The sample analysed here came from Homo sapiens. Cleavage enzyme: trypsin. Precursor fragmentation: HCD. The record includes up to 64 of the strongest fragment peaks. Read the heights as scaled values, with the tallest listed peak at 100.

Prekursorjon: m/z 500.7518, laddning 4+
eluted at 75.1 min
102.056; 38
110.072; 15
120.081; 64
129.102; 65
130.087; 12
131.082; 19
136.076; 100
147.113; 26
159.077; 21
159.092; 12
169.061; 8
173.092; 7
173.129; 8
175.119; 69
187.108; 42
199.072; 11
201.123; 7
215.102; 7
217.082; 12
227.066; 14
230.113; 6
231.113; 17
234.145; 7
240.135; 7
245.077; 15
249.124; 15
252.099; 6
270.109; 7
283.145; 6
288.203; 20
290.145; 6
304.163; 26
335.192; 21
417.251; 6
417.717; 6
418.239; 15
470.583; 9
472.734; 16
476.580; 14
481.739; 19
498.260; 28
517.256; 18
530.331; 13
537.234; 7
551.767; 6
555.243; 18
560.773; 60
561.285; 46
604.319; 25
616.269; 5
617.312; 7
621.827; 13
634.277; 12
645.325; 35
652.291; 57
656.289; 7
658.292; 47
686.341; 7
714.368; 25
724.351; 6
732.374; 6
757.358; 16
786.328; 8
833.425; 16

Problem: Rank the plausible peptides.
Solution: EGEEKPPLSAETQWKDR, 99%

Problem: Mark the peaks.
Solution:
m/z 102.06: a1+
m/z 159.08: a2+
m/z 159.09: immonium W
m/z 169.06: b2-H2O+
m/z 175.12: y1+
m/z 290.15: y2+
m/z 418.24: y3+
m/z 472.73: y7-H2O++
m/z 476.58: y12+++
m/z 481.74: y7++
m/z 517.26: y8++
m/z 551.77: y9-H2O++
m/z 555.24: b5-H2O+
m/z 560.77: y9++
m/z 604.32: y4+
m/z 617.31: y10++
m/z 652.29: b6-H2O+
m/z 714.37: y12++
m/z 732.37: y5+
m/z 833.43: y6+

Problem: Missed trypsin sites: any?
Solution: 1, on the C-terminal side of K15.

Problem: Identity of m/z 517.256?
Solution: For m/z 517.256, the assignment is y8++: the last 8 residues (AETQWKDR), charge 2+.